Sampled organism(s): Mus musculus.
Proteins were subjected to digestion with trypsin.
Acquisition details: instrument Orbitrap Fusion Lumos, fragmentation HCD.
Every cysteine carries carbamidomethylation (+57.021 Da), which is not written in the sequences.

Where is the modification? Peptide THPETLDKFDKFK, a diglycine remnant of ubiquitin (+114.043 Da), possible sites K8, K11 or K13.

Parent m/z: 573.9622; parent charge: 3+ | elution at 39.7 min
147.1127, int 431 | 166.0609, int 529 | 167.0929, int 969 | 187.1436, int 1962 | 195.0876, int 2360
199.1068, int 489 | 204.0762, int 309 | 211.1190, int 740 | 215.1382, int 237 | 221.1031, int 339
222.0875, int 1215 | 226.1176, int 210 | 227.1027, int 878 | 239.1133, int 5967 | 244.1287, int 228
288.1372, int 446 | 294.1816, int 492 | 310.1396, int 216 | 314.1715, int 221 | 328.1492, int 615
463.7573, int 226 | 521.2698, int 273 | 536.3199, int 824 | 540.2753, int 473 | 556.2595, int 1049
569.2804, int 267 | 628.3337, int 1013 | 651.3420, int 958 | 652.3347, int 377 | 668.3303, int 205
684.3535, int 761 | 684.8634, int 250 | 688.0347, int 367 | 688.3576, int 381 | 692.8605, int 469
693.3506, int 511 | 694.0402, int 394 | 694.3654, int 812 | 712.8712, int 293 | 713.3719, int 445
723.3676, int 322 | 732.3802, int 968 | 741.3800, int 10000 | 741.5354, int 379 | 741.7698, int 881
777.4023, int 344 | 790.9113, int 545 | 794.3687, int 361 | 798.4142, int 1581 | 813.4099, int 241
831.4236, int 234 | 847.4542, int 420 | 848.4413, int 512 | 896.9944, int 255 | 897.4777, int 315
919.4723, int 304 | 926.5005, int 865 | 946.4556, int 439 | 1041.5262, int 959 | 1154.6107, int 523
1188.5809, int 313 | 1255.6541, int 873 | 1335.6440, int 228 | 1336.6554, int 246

THPETLDKFDK[+114.0429]FK, with K11 as the site. What is seen for y1 at 147.1127 and y2 at 294.1816 fits K11 and does not fit K13. Compatible with y3 at 536.3199, y4 at 651.3420 and y5 at 798.4142: K11. Not compatible: K8.

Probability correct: 98%
Labelled peaks:
741.3800  y11++
239.1133  b2
187.1436  int TL-CO
798.4142  y5
556.2595  int PETLD
628.3337  y9++
732.3802  y11-H2O++
1041.5262  y7
651.3420  y4
227.1027  int PE
1255.6541  y9
926.5005  y6
536.3199  y3
684.3535  y10-NH3++
211.1190  a2
328.1492  int PET
1154.6107  y8
294.1816  y2
199.1068  int PE-CO
540.2753  y12+++
692.8605  y10++
147.1127  y1
794.3687  b7
221.1031  b2-H2O
521.2698  y7++
215.1382  int TL
244.1287  int DK
463.7573  y6++
310.1396  int PET-H2O